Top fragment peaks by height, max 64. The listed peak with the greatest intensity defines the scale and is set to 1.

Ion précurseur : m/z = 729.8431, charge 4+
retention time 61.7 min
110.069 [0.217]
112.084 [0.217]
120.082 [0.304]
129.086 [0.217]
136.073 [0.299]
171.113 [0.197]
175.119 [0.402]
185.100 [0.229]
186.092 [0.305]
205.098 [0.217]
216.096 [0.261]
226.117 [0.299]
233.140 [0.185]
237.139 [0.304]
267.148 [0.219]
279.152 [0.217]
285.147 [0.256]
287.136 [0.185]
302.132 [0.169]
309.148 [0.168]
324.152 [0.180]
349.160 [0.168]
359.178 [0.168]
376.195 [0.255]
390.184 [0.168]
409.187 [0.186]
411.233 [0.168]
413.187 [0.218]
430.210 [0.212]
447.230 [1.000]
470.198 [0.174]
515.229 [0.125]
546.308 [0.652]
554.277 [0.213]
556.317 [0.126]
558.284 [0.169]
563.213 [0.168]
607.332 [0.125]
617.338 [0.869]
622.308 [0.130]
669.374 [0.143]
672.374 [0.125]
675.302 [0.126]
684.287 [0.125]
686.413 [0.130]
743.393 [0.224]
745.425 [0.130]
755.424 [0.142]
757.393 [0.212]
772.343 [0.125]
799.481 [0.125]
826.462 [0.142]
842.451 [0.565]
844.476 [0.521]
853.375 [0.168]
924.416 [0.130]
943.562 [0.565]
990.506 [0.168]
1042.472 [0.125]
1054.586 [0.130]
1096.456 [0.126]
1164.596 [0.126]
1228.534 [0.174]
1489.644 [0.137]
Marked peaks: y1 at 175.119 | y3 at 376.195 | y4 at 447.230 | y5 at 546.308 | y6 at 617.338 | y8 at 842.451 | y4-NH3 at 430.210 | b4-H2O at 267.148 | internal-GDHV at 409.187 | H immonium at 110.069 | F immonium at 120.082 | Y immonium at 136.073
Peptide: AGGVSQSPYASFNLGDHVGDDPQAVASNR (uncertain, 60%); else anything else (uncertain, 40%)

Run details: This one is from Corynebacterium glutamicum ATCC 13032. Recorded for this sample: strain: ATCC 13032; genotype: wild type; material: cells; medium: glucose minimal medium; time: late exponential phase; treatment: regular iron; dose: 36 µM iron. Proteins were subjected to digestion with trypsin. What were the spectra measured on? TripleTOF 6600.